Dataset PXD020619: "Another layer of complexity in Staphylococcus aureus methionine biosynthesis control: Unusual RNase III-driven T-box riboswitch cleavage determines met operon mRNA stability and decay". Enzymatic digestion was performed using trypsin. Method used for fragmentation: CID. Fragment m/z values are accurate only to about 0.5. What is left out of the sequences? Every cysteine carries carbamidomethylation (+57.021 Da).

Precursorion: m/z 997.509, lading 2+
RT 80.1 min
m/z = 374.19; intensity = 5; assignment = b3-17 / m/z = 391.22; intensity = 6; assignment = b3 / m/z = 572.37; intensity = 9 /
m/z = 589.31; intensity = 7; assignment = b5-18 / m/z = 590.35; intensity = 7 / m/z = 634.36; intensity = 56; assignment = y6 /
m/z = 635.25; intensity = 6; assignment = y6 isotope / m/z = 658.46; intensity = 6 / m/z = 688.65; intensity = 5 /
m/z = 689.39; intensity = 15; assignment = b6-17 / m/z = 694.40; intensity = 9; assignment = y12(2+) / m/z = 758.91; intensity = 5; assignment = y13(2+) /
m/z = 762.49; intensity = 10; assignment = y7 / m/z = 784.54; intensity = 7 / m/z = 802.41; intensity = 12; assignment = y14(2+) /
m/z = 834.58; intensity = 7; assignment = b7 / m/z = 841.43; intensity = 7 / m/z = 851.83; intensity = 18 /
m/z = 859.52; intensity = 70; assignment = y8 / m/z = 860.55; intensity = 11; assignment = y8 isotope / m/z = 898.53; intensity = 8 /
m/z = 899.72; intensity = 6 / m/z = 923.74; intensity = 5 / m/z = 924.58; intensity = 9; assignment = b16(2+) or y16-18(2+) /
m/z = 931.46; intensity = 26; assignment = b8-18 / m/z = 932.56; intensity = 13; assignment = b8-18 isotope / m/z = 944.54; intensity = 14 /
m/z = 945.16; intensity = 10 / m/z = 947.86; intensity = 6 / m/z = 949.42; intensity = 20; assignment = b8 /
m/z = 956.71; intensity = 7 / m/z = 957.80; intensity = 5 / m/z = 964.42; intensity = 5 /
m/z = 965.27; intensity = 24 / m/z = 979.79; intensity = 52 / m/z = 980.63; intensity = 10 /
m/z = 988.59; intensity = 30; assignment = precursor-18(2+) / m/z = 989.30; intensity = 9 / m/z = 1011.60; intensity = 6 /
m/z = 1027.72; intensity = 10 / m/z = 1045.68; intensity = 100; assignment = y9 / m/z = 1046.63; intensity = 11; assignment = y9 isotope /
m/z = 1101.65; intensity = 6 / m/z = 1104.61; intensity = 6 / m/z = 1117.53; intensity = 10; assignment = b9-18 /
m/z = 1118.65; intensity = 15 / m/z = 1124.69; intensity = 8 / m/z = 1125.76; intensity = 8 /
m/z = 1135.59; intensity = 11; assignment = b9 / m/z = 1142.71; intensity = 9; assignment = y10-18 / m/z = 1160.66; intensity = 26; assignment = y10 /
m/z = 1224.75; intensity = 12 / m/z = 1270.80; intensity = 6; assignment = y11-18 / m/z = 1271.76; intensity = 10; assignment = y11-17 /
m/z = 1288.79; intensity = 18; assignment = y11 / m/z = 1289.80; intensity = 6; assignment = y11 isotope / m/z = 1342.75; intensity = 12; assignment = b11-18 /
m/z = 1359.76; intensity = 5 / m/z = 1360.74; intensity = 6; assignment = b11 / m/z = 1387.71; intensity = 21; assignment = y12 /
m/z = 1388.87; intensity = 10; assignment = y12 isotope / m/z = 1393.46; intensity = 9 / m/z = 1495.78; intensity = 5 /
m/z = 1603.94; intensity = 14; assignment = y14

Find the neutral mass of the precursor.
The calculation (m/z − 1.00728) × 2 returns 1993.003 Da.

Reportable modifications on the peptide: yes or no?
The answer is no.

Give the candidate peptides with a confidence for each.
QYVSEVQDWPKPGVSFK
Confidence: 99%

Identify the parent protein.
Adenine phosphoribosyltransferase (apt, A6QHH7), residues 5 to 21.

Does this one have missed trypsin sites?
None were missed.